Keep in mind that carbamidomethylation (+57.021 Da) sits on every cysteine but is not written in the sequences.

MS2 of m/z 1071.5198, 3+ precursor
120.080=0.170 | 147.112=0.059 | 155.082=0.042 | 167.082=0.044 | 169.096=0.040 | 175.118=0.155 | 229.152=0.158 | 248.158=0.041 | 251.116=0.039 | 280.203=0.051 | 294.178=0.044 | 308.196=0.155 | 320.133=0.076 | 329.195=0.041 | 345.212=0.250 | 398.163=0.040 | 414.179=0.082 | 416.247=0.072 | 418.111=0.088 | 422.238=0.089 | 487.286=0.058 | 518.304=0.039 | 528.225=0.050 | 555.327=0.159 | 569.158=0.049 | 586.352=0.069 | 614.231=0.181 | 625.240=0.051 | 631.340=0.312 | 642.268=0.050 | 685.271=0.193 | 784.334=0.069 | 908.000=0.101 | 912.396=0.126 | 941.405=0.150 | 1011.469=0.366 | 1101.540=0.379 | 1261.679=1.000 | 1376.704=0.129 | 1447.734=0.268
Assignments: 1261.679 [y10], 1101.540 [y19++], 1011.469 [b9], 631.340 [y10++], 1447.734 [y12], 685.271 [b6], 614.231 [b5], 120.080 [Imm-F], 175.118 [y1], 1376.704 [y11], 912.396 [b8], 418.111 [b3], 414.179 [int(PGMQ)], 320.133 [b3-H3PO4], 784.334 [b7], 528.225 [int(PGMQN)], 642.268 [int(PGMQNN)], 155.082 [int(PG)], 251.116 [b2], 518.304 [y8++]
Likeliest peptide: [Acetyl]-AHS[Phospho]PVAVQVPGMQNNIADPEELFTKLER
Confidence: high, 90%
Precursor error: +0.1 ppm
Share of listed intensity explained: 69%
Backbone bonds with an ion: 12 of 27
Precursor neutral mass: 3211.538 Da
Stretches of unproven order: A1-H2, P4-V5, P10-I16, P19-E20, E21-E27

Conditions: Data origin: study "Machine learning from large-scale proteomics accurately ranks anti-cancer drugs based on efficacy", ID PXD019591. The sample was taken from Homo sapiens. Recorded for this sample: material: cancer cell line. Digested with trypsin. The experiment used Q Exactive Plus as its mass spectrometer.